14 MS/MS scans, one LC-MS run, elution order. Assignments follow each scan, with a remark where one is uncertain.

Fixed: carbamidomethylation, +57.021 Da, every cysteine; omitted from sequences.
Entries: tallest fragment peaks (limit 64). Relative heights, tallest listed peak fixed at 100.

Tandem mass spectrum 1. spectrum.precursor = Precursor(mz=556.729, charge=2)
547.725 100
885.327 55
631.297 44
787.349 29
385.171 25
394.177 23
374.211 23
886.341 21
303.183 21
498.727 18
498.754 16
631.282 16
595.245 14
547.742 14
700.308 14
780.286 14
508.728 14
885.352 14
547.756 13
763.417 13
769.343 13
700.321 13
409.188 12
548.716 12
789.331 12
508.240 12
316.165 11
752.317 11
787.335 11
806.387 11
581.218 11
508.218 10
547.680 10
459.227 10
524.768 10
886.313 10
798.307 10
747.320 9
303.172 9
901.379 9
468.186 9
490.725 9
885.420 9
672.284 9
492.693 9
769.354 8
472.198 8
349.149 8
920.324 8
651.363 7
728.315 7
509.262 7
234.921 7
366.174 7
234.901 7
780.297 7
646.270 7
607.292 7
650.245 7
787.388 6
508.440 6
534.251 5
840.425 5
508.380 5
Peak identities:
  303.183 y2 +QR
  374.211 y3 +A
  534.251 y4 +C
  631.297 y5 +P
  798.307 y6 +S[Phospho]
  885.327 y7 +S
  492.693 y8^2 +V
  700.321 y6-98
  780.286 y6-18
  787.349 y7-98
  394.177 y7-98^2
  920.324 b8-18
  547.725 precursor-18^2
Best candidate: QVSS[Phospho]PCAQR 0.90
PTMs: phosphorylation on S4 | Chemical formula: C40H70N15O18PS | From protein: SANT and BTB domain regulator of class switch recombination (SANBR, Q6NSI8) | Measured neutral mass: 1111.443 Da

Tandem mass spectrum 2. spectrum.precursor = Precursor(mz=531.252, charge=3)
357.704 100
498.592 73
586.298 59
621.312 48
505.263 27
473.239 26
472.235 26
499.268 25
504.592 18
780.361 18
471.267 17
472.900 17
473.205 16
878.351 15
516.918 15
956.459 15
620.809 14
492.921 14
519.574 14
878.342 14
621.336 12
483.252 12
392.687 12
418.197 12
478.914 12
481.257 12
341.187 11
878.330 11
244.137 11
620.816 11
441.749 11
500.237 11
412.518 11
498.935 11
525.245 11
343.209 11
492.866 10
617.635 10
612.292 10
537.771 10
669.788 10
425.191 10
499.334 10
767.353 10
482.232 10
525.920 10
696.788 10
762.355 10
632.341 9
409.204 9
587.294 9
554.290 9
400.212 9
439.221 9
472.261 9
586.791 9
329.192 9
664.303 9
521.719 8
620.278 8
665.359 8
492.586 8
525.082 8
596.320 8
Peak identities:
  471.267 y5
  357.704 y7^2 +SR
  537.771 y11^2
  586.298 y12^2 +P
  669.788 y13^2 +S[Phospho]
  878.342 b8
  956.459 y10-17
  620.809 y13-98^2
  780.361 b8-98
  498.592 precursor-98^3
  525.245 precursor-18^3
Best candidate: RPS[Phospho]PTSGDSRPAAGR 0.90
PTMs: phosphorylation on S3 | Chemical formula: C60H103N24O25P | From protein: RNA exonuclease 1 homolog (REXO1, Q8N1G1) | Measured neutral mass: 1590.734 Da

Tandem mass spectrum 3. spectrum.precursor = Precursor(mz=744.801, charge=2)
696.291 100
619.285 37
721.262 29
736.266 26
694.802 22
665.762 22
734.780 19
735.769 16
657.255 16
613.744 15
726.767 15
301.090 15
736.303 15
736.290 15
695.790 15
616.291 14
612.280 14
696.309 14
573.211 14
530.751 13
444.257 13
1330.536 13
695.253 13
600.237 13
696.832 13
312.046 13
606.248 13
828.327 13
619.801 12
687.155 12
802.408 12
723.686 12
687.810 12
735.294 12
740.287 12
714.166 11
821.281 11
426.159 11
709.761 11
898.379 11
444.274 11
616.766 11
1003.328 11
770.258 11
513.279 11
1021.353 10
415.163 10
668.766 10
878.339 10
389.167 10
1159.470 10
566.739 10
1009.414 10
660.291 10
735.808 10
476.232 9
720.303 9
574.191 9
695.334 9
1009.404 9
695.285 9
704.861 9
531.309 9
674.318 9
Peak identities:
  444.257 y4
  740.287 y6 +ES[Phospho]
  898.379 y8 +AS
  1330.536 y12
  665.762 y12^2
  878.339 b9
  513.279 y5-98
  1009.404 y9-18
  613.744 y11-17^2
  616.766 y12-98^2
  657.255 y12-17^2
  573.211 b6-18
  736.290 precursor-17^2
Best candidate: SASSEEASES[Phospho]PTAR 0.90
PTMs: phosphorylation on S10 | Chemical formula: C54H90N17O30P | From protein: BCL-6 corepressor-like protein 1 (BCORL1, Q5H9F3) | Measured neutral mass: 1487.587 Da

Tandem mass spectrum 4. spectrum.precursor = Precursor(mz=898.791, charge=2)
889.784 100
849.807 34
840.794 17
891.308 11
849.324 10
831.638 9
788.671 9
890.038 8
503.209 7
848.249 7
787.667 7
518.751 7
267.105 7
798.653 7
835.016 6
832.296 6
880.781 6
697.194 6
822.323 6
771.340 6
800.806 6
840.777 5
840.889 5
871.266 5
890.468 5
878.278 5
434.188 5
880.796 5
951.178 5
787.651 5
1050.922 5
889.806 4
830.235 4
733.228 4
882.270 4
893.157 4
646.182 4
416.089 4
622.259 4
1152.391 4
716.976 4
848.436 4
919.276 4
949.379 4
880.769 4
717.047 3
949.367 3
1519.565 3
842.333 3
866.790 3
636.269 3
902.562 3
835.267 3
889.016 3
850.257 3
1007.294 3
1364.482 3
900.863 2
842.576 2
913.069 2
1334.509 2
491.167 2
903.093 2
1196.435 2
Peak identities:
  434.188 y4
  878.278 y7 +YNS[Phospho]
  267.105 b2 +EH
  646.182 b5 +S[Phospho]PD
  733.228 b6 +S
  848.249 b7 +D
  919.276 b8 +A
  503.209 y5-98
  416.089 b3-18
  830.235 b7-18
  849.807 precursor-98^2
  889.784 precursor-18^2
Best candidate: EHS[Phospho]PDSDAYNS[Phospho]GDDK 0.60 or EHS[Phospho]PDSDAY[Phospho]NSGDDK 0.35
From protein: Zinc finger CCCH domain-containing protein 13 (ZC3H13, Q5T200) | Measured neutral mass: 1795.567 Da

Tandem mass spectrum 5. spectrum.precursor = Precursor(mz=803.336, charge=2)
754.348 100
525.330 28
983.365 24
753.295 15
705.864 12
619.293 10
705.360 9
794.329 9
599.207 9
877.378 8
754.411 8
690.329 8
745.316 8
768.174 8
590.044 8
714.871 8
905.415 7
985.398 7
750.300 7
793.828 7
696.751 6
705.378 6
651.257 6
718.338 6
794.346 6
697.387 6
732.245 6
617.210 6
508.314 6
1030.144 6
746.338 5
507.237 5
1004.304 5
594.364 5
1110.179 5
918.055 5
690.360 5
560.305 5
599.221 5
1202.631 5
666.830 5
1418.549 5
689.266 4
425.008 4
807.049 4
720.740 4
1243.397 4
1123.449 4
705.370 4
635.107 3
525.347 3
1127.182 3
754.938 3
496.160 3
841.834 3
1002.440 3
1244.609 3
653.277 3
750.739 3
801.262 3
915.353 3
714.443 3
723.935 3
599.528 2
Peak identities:
  525.330 y4
  599.207 b5
  801.262 b7 +SD
  983.365 b9-98
  754.348 precursor-98^2
  794.329 precursor-18^2
Best candidate: TKSS[Phospho]DSDLS[Phospho]PPRR 0.35 or T[Phospho]KSSDSDLS[Phospho]PPRR 0.30 or TKS[Phospho]SDSDLS[Phospho]PPRR 0.20 or other 0.15
From protein: BUD13 homolog (BUD13, Q9BRD0) | Measured neutral mass: 1604.657 Da

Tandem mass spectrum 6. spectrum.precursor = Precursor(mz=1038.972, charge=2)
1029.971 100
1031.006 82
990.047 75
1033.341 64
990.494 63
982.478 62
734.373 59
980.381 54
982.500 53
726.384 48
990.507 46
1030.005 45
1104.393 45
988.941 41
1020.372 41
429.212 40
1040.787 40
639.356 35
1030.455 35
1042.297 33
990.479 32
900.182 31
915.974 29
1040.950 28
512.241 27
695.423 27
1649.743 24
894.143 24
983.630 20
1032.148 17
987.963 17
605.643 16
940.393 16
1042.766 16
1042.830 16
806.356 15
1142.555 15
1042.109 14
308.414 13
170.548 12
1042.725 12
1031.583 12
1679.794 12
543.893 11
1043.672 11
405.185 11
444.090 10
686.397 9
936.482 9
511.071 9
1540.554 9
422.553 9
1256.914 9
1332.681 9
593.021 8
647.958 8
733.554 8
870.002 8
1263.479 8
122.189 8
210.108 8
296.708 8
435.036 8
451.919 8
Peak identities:
  639.356 y5
  726.384 y6 +S
  1142.555 y10
  734.373 y13^2 +PVE
  429.212 b4
  806.356 b7 +T[Phospho]PV
  512.241 b5-98
  1029.971 precursor-18^2
  1030.455 precursor-17^2
Best candidate: NSVQT[Phospho]PVENSTNSQHQVK 0.85 or NS[Phospho]VQTPVENSTNSQHQVK 0.05
PTMs: phosphorylation on T5 | Chemical formula: C81H134N27O35P | From protein: Probable ATP-dependent RNA helicase DDX20 (DDX20, Q9UHI6) | Measured neutral mass: 2075.929 Da

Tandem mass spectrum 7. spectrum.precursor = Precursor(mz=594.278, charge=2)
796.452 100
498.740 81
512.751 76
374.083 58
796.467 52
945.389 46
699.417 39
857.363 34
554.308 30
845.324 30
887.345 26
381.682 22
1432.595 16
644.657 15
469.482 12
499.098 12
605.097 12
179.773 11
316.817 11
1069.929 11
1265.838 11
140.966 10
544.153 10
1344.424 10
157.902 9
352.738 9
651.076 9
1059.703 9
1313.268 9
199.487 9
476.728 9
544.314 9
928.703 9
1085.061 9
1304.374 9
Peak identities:
  699.417 y6
  796.452 y7 +P
  845.324 b7
  374.083 b3-18
Best candidate: S[Phospho]HSPIQDVPK 0.75 or SHS[Phospho]PIQDVPK 0.15
From protein: E3 ubiquitin-protein ligase TRAIP (TRAIP, Q9BWF2) | Measured neutral mass: 1186.541 Da

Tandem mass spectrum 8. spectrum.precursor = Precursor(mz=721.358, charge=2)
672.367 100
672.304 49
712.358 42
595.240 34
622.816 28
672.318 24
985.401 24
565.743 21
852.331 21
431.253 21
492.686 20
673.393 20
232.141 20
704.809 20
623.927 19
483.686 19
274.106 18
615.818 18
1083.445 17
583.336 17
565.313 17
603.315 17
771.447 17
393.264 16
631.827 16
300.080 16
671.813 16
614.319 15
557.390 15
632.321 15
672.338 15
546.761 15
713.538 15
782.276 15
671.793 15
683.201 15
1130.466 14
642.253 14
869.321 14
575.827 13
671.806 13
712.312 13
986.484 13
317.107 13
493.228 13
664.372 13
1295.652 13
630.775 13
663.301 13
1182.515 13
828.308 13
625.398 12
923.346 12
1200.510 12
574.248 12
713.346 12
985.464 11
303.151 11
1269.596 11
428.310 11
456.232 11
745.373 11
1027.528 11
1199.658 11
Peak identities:
  492.686 b9^2
  1083.445 b10 +V
  1182.515 b11 +V
  625.398 y6-17
  782.276 b7-18
  869.321 b8-18
  483.686 b9-18^2
  985.464 b10-98
  672.367 precursor-98^2
  712.358 precursor-18^2
Best candidate: RTNS[Phospho]SSSSPVVLK 0.25 or RTNSS[Phospho]SSSPVVLK 0.25 or RTNSSS[Phospho]SSPVVLK 0.15 or RTNSSSSS[Phospho]PVVLK 0.10 or other 0.25
Measured neutral mass: 1440.701 Da

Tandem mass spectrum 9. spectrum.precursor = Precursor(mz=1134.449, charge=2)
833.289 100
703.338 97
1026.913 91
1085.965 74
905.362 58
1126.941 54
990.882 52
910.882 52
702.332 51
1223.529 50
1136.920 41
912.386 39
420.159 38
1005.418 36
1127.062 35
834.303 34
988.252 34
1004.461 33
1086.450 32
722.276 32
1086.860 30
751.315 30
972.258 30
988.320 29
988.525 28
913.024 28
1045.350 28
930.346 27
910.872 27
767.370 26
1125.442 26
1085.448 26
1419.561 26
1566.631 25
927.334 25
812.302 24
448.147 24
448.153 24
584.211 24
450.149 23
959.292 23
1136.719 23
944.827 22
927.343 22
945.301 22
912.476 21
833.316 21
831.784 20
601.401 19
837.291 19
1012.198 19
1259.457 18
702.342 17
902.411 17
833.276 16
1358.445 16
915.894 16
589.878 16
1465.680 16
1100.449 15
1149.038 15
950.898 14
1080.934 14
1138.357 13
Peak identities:
  702.332 y6
  912.476 y8 +PL
  1223.529 y11 +SGS[Phospho]
  910.872 y16^2
  990.882 y17^2 +C
  448.147 b4
  833.289 b7 +PCQ
  930.346 b8 +P
  1465.680 y14-98
  1085.448 precursor-98^2
  1125.442 precursor-18^2
Best candidate: SEACPCQPDSGS[Phospho]PLPAEEEK 0.80 or SEACPCQPDS[Phospho]GSPLPAEEEK 0.05
From protein: Protein scribble homolog (SCRIB, Q14160) | Measured neutral mass: 2266.883 Da

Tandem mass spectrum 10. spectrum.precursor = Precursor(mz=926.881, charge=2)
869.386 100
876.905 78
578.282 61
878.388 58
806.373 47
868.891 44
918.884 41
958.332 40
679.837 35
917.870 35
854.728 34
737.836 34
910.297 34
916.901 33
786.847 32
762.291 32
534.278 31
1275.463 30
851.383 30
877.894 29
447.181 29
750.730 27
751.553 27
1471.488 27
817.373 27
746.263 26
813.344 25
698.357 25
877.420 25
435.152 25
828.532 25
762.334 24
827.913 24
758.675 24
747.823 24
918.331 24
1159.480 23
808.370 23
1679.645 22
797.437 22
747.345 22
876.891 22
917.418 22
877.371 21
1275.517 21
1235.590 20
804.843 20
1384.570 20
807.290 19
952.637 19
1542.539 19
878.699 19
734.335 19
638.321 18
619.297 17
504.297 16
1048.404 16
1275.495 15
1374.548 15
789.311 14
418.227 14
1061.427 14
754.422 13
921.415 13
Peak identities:
  619.297 y5
  1275.463 y11
  1374.548 y12 +V
  578.282 b5
  1048.404 b9
  734.335 b7-98
  877.894 precursor-98^2
  917.870 precursor-18^2
  878.388 precursor-98^2 iso1
Best candidate: LYDSVSS[Phospho]TDGEDSLER 0.50 or LYDSVS[Phospho]STDGEDSLER 0.20 or LYDSVSST[Phospho]DGEDSLER 0.15 or other 0.15
From protein: Neurabin-1 (PPP1R9A, Q9ULJ8) | Measured neutral mass: 1851.747 Da

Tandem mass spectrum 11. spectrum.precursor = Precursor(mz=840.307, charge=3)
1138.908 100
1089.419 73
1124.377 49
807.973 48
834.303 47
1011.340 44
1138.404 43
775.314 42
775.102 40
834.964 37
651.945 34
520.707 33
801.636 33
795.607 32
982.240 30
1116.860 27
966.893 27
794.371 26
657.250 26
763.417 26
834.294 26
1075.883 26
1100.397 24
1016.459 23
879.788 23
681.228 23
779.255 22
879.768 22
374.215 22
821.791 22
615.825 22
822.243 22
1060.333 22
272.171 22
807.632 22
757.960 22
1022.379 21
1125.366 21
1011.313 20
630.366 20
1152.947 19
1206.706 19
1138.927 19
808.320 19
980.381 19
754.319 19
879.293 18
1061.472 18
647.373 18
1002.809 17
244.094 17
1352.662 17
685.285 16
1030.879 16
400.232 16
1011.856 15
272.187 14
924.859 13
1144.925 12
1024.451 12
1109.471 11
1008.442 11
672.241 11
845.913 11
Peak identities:
  272.171 y2 +PR
  400.232 y3 +Q
  1138.404 y18^2
  244.094 b2 +NE
  681.228 b11^2
  822.243 b13^2 +S[Phospho]D
  879.768 b14^2 +D
  1060.333 b17^2 +DFV
  1124.377 b18^2 +Q
  1089.419 y18-98^2
  1011.340 b17-98^2
  807.632 precursor-98^3
  834.303 precursor-18^3
  807.973 precursor-98^3 iso1
  1138.908 y18^2 iso1
Best candidate: NESEDNKFS[Phospho]DDS[Phospho]DDDFVQPR 0.65 or NES[Phospho]EDNKFSDDS[Phospho]DDDFVQPR 0.20 or NES[Phospho]EDNKFS[Phospho]DDSDDDFVQPR 0.05
From protein: Transcription intermediary factor 1-alpha (TRIM24, O15164) | Measured neutral mass: 2517.899 Da

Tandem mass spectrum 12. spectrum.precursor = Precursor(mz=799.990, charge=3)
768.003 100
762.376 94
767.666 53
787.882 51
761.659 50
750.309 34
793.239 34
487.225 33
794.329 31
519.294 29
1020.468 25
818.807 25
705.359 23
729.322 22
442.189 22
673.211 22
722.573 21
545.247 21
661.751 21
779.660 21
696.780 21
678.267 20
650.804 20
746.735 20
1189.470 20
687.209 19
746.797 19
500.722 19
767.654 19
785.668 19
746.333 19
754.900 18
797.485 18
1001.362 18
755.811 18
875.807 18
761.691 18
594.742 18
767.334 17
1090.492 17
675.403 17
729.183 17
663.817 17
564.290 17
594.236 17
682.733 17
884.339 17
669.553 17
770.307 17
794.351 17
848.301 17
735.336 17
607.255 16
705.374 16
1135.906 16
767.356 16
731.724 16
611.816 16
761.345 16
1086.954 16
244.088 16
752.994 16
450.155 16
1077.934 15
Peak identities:
  519.294 y4
  705.359 y6 +GE
  762.376 y7 +G
  1020.468 y9 +EE
  594.236 y10^2 +S[Phospho]
  1077.934 y18^2
  244.088 b2 +QD
  818.807 b13^2
  875.807 b15^2 +GG
  545.247 y10-98^2
  500.722 b9-98^2
  767.334 precursor-98^3
  794.329 precursor-17^3
  594.742 y10^2 iso1
Best candidate: QDKPM[Oxidation]DTS[Phospho]VLS[Phospho]EEGGEPFQK 0.65 or QDKPM[Oxidation]DT[Phospho]SVLS[Phospho]EEGGEPFQK 0.20
From protein: TP53-binding protein 1 (TP53BP1, Q12888) | Measured neutral mass: 2396.948 Da

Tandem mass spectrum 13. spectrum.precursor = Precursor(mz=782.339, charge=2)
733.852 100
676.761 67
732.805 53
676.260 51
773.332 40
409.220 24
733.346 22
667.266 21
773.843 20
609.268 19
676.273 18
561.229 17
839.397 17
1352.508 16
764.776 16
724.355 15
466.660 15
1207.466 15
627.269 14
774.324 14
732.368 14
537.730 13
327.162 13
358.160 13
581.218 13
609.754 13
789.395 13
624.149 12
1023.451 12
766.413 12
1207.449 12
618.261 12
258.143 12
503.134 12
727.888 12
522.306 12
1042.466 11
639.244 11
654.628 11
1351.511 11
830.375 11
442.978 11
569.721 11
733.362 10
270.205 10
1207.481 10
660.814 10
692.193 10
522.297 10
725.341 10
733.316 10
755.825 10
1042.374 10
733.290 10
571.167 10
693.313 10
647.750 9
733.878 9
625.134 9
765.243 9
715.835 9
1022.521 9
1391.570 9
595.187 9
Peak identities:
  409.220 y3 +FSR
  522.306 y4 +L
  724.355 y6 +SD
  839.397 y7 +D
  1207.466 y10 +S[Phospho]NS
  647.750 y11^2 +S
  1351.511 y12 +G
  676.260 y12^2
  732.805 y13^2 +L
  1042.374 b10
  1023.451 y9-17
  639.244 y11-17^2
  627.269 y12-98^2
  667.266 y12-18^2
  733.346 precursor-98^2
  773.332 precursor-18^2
  258.143 LGS internal
  676.761 y12^2 iso1
  1352.508 y12 iso1
Best candidate: VLGSS[Phospho]NSDSDLFSR 0.55 or VLGSSNS[Phospho]DSDLFSR 0.35 or VLGS[Phospho]SNSDSDLFSR 0.05
From protein: Tau-tubulin kinase 2 (TTBK2, Q6IQ55) | Measured neutral mass: 1562.663 Da

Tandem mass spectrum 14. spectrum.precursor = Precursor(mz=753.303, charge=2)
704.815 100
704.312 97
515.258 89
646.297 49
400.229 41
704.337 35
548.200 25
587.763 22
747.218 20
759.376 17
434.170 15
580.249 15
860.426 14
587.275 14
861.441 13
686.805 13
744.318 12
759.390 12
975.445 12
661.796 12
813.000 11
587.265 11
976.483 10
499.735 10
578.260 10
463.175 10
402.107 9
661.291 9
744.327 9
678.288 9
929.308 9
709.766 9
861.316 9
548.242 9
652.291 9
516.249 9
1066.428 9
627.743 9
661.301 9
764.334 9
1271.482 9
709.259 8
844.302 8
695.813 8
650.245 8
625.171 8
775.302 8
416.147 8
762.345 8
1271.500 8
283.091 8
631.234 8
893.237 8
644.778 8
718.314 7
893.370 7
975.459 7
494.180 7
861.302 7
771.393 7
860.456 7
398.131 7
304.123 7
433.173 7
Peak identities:
  400.229 y4
  515.258 y5 +D
  646.297 y6 +M
  759.376 y7 +L
  860.426 y8 +T
  975.459 y9 +D
  1271.500 y11 +S[Phospho]E
  402.107 b3 +SFS[Phospho]
  747.218 b6 +EDT
  587.265 y11-98^2
  627.743 y11-17^2
  304.123 b3-98
  433.173 b4-98
  548.200 b5-98
  893.370 b8-98
  704.312 precursor-98^2
  704.815 precursor-98^2 iso1
Best candidate: SFS[Phospho]EDTLMDGPAR 0.95
PTMs: phosphorylation on S3 | Chemical formula: C59H93N16O26PS | From protein: SH2 domain-containing protein 3A (SH2D3A, Q9BRG2) | Measured neutral mass: 1504.591 Da

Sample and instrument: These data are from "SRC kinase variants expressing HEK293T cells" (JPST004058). The sample was prepared from Homo sapiens. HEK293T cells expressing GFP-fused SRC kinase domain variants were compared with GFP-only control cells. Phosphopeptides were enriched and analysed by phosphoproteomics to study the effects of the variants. Conditions of this sample: strain: HEK293T; material: cell lysate; extract: TiO2 phosphopeptide enrichment. Protein digestion was performed with trypsin.